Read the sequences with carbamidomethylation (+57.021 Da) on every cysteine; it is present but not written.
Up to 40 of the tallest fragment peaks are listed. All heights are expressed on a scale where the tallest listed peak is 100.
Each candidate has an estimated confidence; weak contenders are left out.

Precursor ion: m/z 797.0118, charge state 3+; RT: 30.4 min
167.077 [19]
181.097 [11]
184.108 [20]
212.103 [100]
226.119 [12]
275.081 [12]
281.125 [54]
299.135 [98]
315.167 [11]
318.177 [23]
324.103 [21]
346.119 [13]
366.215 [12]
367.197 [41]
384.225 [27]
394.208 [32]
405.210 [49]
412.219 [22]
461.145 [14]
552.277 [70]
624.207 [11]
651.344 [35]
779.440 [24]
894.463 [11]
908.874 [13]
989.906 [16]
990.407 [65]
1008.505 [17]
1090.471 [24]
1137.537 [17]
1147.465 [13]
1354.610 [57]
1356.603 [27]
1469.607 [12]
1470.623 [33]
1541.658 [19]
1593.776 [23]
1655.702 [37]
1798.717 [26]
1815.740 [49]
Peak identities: 318.18 -> y3; 405.21 -> y4; 552.28 -> y5; 651.34 -> y6; 779.44 -> y7; 894.46 -> y8; 1008.51 -> y9; 1354.61 -> y12; 212.10 -> b2; 299.14 -> b3; 412.22 -> b4; 281.13 -> b3-H2O; 394.21 -> b4-H2O; 184.11 -> a2; 384.23 -> a4; 275.08 -> internal-CN; 315.17 -> internal-NSI; 324.10 -> internal-YC; 346.12 -> internal-CNA; 461.15 -> internal-CNAD
Peptide matches:
1. PNSIYCNADGCENDKVFSGNK (0.99)
Modified residues: only the fixed ones
Matched intensity: 60%
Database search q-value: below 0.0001
From protein: Uncharacterized protein (SMACR_12792, A0A8S8ZG86)
Location: 71-91
Taxon: Sordaria macrospora
Precursor neutral mass: 2388.014 Da
Stretches of unproven order: P1-N2, Y5-D9, G10-E12, G19-K21

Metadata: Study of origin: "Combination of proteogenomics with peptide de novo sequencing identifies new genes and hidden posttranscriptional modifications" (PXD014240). Sample source (organism): Sordaria macrospora. Experimental condition: strain: R19027 (wild type); genotype: wild type; genome: PRJNA391581; material: mycelium; time: 7 days; medium: BMM liquid medium; method: trypsin digestion, pH 8. Protease for the digest: trypsin.